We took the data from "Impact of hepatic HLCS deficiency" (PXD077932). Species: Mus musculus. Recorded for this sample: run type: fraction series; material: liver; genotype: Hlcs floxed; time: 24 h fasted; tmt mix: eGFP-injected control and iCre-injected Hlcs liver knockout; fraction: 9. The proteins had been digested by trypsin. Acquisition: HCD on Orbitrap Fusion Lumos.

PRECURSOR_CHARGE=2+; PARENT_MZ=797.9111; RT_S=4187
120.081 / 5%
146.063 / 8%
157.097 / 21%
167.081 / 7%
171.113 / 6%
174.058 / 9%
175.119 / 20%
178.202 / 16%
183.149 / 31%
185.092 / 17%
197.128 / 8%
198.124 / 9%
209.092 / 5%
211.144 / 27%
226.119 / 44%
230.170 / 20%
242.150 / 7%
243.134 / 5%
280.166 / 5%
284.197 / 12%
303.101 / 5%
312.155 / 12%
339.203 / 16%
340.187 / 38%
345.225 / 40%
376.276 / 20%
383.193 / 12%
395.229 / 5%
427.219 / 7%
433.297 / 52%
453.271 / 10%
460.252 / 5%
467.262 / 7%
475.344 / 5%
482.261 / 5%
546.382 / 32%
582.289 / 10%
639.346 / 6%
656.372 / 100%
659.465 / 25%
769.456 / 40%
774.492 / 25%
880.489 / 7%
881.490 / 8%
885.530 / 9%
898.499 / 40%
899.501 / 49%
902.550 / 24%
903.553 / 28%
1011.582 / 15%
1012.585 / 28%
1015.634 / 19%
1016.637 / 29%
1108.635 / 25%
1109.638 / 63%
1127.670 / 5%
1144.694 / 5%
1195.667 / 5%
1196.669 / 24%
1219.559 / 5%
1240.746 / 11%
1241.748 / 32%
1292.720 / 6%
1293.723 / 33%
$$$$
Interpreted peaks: y1 +R (175.119), y3 +AV (345.225), y4 +D (460.252), y6 +PV (656.372), y7 +L (769.456), y8 +E (898.499), y9 +L (1011.582), y10 +P (1108.635), y11 +S (1195.667), y12 +P (1292.720), b1 +(ac)-M (174.058), b2 +E (303.101), y6-NH3 (639.346), y8-H2O (880.489), a1 (146.063), internal-PVD (312.155), internal-PLE (340.187), internal-PVDA (383.193), internal-PSPL (395.229), internal-SPLE (427.219), internal-PLEL (453.271), internal-PVDAV (482.261)
Proposed sequence: (ac)-MEPSPLELPVDAVR (confidence 99%)
Calculated monoisotopic mass: 1593.8072 Da; Mass error: +0.3 ppm; Backbone bonds with an ion: 11 of 13; Protein match: Kynureninase (Kynu, Q9CXF0); Location: 1-14; Stretches of unproven order: P9-V10, A12-V13